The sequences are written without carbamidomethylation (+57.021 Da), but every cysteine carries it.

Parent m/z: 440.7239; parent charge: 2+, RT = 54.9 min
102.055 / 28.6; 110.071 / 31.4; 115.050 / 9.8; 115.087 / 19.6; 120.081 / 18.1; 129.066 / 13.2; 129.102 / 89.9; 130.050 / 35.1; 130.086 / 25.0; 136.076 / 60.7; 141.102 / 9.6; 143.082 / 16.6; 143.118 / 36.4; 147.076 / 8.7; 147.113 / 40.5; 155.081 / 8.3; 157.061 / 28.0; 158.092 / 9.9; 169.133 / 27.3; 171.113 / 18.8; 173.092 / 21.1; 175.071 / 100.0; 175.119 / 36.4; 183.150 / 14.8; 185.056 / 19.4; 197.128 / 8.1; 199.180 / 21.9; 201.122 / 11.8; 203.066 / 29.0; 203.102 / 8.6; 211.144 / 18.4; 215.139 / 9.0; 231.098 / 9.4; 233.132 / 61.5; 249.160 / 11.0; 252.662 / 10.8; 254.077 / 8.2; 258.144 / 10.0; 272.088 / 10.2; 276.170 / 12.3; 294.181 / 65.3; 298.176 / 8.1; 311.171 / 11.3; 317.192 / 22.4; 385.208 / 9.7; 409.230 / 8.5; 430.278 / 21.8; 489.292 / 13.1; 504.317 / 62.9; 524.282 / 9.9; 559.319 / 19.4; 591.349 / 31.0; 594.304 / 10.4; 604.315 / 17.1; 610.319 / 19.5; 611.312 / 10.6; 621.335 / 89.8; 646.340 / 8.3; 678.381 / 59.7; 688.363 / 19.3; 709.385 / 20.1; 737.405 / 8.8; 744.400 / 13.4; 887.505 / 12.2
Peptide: DSSSPIFK
How sure: confident
PTMs: none | Elemental formula: C39H61N9O14 | Theoretical neutral mass: 879.4338 Da | Precursor error: -0.6 ppm | Explained intensity: 38% | Protein: Laminin subunit alpha-3 (Lama3, Q61789) | Position in protein: 2827-2834 | Measured neutral mass: 879.433 Da | Order taken from the database: D1-S2, P5-I6
Fragment annotation: [(147.113, "y1"), (294.181, "y2"), (504.317, "y4"), (252.662, "y4++"), (591.349, "y5"), (678.381, "y6"), (203.066, "b2"), (129.102, "y1-H2O"), (130.086, "y1-NH3"), (276.170, "y2-H2O"), (185.056, "b2-H2O"), (272.088, "b3-H2O"), (175.071, "a2"), (298.176, "int. SPI"), (385.208, "int. SSPI"), (120.081, "imm. F")]
Probable second peptide in the scan: LIDNDHYAKEEIAAR (4+), giving y1 175.119, y3 317.192, y4 430.278, y5 559.319, y6 688.363

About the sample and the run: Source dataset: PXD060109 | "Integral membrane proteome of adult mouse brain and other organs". Organism of origin: Mus musculus. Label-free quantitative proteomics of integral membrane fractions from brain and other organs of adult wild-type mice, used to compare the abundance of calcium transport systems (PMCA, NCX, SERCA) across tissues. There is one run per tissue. Sample details: genotype: wild type; material: lung; extract: integral membrane fraction (carbonate-extracted); time: adult. Proteins were cut into peptides with trypsin.